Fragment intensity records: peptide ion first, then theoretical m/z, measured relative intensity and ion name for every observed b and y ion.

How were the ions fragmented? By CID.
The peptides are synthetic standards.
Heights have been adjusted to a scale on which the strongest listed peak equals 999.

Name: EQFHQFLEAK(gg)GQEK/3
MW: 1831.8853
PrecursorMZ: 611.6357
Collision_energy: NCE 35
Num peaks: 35
231.121 20 y4(2+)
258.108 150 b2
271.622 30 b4(2+)
276.155 130 y2
335.651 50 b5(2+)
352.190 130 y5(2+)
387.709 370 y6(2+)
404.214 50 y3
405.177 30 b3
452.230 250 y7(2+)
461.235 999 y4
465.727 130 b7(2+)
508.772 210 y8(2+)
530.248 250 b8(2+)
542.236 30 b4
565.767 190 b9(2+)
582.306 220 y9(2+)
646.336 120 y10(2+)
670.294 40 b5
686.836 230 b10(2+)
703.373 390 y5
714.865 170 y11(2+)
715.347 170 b11(2+)
774.410 470 y6
779.376 120 b12(2+)
788.399 390 y12(2+)
817.363 260 b6
843.897 180 b13(2+)
852.429 60 y13(2+)
903.453 320 y7
930.447 130 b7
1016.537 30 y8
1059.489 70 b8
1130.526 100 b9
1429.686 10 b11

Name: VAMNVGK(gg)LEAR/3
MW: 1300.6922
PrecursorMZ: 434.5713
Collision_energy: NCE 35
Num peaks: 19
171.113 80 b2
175.119 10 y1
244.645 10 y4(2+)
246.156 70 y2
365.714 40 y5(2+)
375.199 70 y3
394.225 110 y6(2+)
407.716 20 b7(2+)
416.196 60 b4
443.759 20 y7(2+)
488.283 110 y4
500.780 50 y8(2+)
515.265 40 b5
528.779 20 b9(2+)
566.301 999 y9(2+)
572.286 10 b6
601.819 400 y10(2+)
787.442 30 y6
886.510 20 y7

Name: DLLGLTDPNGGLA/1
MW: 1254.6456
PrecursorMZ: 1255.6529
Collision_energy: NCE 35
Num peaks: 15
512.308 30 b5
528.278 490 y6
613.356 30 b6
643.305 200 y7
728.383 100 b7
744.352 140 y8
825.435 100 b8
857.436 50 y9
914.458 300 y10
939.478 90 b9
996.500 100 b10
1027.542 270 y11
1053.521 230 b11
1140.626 90 y12
1166.605 999 b12

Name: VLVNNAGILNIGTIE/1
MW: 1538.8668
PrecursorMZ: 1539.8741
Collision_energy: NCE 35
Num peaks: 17
532.298 10 y5
611.351 20 b6
646.341 30 y6
759.425 60 y7
781.457 60 b8
872.509 20 y8
894.541 130 b9
929.530 80 y9
1000.567 50 y10
1008.584 170 b10
1114.610 40 y11
1121.668 899 b11
1178.689 70 b12
1228.653 80 y12
1279.737 160 b13
1327.722 40 y13
1392.821 999 b14

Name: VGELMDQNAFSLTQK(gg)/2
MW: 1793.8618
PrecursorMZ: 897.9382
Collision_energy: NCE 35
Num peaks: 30
261.156 190 y1
286.140 60 b3
389.214 230 y2
399.224 90 b4
454.745 50 y7(2+)
490.262 749 y3
530.264 110 b5
603.346 260 y4
633.310 20 y10(2+)
645.291 160 b6
690.378 999 y5
698.830 20 y11(2+)
755.372 140 y12(2+)
773.350 110 b7
819.893 100 y13(2+)
837.446 679 y6
848.404 90 y14(2+)
887.393 60 b8
908.484 160 y7
958.430 230 b9
1022.527 380 y8
1105.498 450 b10
1150.585 180 y9
1192.530 120 b11
1265.612 559 y10
1305.614 250 b12
1396.653 310 y11
1406.662 170 b13
1509.737 30 y12
1534.721 280 b14

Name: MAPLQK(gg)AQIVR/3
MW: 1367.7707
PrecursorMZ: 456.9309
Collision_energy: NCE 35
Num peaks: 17
175.119 60 y1
203.085 70 b2
274.187 20 y2
387.271 40 y3
413.222 40 b4
414.756 40 y6(2+)
427.731 20 b7(2+)
478.785 20 y7(2+)
491.761 10 b8(2+)
515.330 60 y4
535.327 10 y8(2+)
541.280 30 b5
548.303 10 b9(2+)
583.854 999 y9(2+)
586.367 20 y5
597.837 10 b10(2+)
619.372 70 y10(2+)

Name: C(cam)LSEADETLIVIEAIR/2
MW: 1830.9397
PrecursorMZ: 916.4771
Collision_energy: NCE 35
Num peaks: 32
274.122 40 b2
288.203 40 y2
359.240 100 y3
361.154 40 b3
488.283 450 y4
490.197 40 b4
514.329 20 y9(2+)
561.234 70 b5
601.367 649 y5
636.364 20 y11(2+)
671.882 40 y12(2+)
676.261 659 b6
700.435 999 y6
736.404 40 y13(2+)
779.920 140 y14(2+)
805.303 80 b7
813.519 549 y7
836.462 50 y15(2+)
926.603 260 y8
1019.435 230 b9
1027.651 300 y9
1132.519 400 b10
1156.694 180 y10
1231.588 360 b11
1271.721 460 y11
1342.758 290 y12
1344.672 200 b12
1471.800 100 y13
1473.714 80 b13
1544.751 60 b14
1558.832 290 y14
1657.835 100 b15